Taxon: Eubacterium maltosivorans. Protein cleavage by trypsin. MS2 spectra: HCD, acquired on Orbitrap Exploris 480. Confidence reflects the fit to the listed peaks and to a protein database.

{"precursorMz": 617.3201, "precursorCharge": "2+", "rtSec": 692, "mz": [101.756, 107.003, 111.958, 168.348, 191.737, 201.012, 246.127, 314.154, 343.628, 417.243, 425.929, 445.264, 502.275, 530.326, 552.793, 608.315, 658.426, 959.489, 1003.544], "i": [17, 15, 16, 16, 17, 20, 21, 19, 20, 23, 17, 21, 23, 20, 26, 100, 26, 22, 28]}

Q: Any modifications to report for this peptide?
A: No.

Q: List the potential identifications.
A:
  ETDTEKLIER (confidence 99%)

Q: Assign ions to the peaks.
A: y3 +IER (417.243), y4 +L (530.326), y5 +K (658.426), y8 +DTE (1003.544), y8 2+ (502.275), y9 2+ +T (552.793), parent-H2O 2+ (608.315)